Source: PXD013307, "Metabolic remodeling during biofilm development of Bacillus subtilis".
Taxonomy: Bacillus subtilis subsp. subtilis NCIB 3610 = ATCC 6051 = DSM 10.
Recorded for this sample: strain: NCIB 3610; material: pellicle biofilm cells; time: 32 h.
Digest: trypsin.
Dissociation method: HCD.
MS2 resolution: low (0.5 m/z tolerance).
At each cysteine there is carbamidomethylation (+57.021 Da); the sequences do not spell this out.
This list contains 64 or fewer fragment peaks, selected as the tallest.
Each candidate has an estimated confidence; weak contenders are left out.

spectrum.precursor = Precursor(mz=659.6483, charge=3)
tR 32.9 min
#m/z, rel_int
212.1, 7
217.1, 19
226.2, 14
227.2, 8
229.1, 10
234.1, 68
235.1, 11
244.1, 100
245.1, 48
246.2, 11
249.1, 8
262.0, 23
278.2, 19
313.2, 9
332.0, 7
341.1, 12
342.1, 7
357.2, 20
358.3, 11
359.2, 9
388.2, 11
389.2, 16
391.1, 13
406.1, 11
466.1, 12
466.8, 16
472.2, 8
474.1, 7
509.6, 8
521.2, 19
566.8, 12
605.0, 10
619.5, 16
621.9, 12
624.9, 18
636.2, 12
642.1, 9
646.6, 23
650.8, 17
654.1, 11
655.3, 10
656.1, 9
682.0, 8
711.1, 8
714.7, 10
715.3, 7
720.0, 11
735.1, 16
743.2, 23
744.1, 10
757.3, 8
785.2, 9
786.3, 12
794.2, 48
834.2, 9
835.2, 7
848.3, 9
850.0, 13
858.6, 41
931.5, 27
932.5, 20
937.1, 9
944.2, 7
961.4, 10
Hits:
1) NFETGHGRFPVVDDQMK | confident
Modifications: none
Calculated monoisotopic mass: 1975.9210 Da
Precursor mass error: +1.0 ppm
Bond coverage: 9 of 16
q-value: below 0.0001
Assigned peaks:
b2-H2O	244.1
a2	234.1
y14++	794.2
y15++	858.6
y11++	646.6
b7	743.2
b2	262.0
y2	278.2
y4	521.2
b3	391.1
y8++	466.1
y5	636.2
b14++	786.3
b11++ or y16+++	621.9
y3-H2O	388.2
y3	406.1
b13-H2O++	720.0
b7 iso1	744.1
b4-H2O	474.1